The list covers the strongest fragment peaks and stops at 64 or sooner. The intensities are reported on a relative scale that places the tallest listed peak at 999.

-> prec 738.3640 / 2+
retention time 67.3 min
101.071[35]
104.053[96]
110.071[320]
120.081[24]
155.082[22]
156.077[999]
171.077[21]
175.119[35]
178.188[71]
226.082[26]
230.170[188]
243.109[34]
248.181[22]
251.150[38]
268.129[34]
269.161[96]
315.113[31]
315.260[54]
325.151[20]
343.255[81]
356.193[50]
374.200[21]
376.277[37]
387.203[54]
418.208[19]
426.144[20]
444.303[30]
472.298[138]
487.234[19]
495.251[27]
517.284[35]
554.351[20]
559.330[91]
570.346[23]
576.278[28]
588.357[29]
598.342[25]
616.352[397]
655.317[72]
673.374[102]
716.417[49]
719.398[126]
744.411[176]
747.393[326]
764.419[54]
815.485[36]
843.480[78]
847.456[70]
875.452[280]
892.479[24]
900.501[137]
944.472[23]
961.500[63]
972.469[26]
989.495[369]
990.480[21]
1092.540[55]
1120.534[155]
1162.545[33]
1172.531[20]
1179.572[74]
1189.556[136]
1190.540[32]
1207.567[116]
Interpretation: [+229.1629]-LESGMQNMSIH (99%)
PTMs: a TMT 6/10/11-plex tag on the N-terminus
Molecular formula: C58[13C]4H103N16[15N]O20S2
Monoisotopic mass: 1474.7111 Da
Cleavages seen: 10 of 10
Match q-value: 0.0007
Species: Homo sapiens
Specificity: one end was not made by the enzyme
What each peak is: Q immonium 101.071, M immonium 104.053, H immonium 110.071, y1 156.077, whole tag 230.170, internal QN 243.109, y2-H2O 251.150, y2 269.161, a1 315.260, b1 343.255, y3 356.193, a2 444.303, b2 472.298, y4 487.234, b3 559.330, a4 588.357, b4-H2O 598.342, b4 616.352, a5 719.398, b5 747.393, a6 847.456, b6 875.452, a7 961.500, b7-NH3 972.469, b7 989.495, a8 1092.540, b8 1120.534, a9 1179.572, b9-H2O 1189.556, b9-NH3 1190.540, b9 1207.567

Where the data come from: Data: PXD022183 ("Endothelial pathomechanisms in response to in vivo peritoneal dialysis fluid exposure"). The biological material was derived from Homo sapiens. The digestion used trypsin. Setup: Q Exactive, HCD.